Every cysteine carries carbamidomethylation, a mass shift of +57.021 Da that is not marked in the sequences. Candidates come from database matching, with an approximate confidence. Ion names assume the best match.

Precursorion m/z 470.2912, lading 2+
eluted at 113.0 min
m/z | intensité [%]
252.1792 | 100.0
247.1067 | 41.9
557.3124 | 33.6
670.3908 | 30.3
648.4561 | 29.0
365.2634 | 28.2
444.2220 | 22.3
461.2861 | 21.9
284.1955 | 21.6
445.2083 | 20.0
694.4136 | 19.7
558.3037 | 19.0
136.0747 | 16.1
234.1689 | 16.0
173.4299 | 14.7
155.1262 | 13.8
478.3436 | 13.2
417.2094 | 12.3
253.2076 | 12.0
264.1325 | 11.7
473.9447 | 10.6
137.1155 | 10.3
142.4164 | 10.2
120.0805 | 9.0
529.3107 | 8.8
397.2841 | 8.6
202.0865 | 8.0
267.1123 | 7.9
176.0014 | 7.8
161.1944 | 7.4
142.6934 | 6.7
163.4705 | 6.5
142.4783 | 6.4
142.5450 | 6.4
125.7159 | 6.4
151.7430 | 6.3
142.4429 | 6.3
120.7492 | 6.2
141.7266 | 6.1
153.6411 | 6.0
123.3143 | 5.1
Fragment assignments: imm Y 136.07, y1-H2O 137.12, y1 155.13, y2-H2O 234.17, y2 252.18, a2 264.13, internal GLI 284.20, y3 365.26, b4-H2O 444.22, b4-NH3 445.21, parent-H2O^2+ 461.29, y4 478.34, b5-H2O 557.31, y6 648.46, b6-H2O 670.39
Ranked matches:
1. QYGLILPK(+8.01) - near certain, 99%
PTMs: a heavy SILAC label on K8; Formula: C39[13C]6H74N8[15N]2O11; Calculated monoisotopic mass: 938.5681 Da; Error: -0.2 ppm; Share of listed intensity explained: 59%; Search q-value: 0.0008; Neutral mass: 938.568 Da; Stretches of unproven order: Q1-Y2, G3-L4

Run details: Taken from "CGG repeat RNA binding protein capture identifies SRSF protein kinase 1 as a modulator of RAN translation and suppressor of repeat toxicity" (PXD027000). Biological source: Homo sapiens. The sample: strain: HEK293T; material: cells; extract: FLAG pull-down of PP7-tagged RNA. Digestion enzyme: trypsin. Acquisition details: instrument Orbitrap Fusion, fragmentation HCD.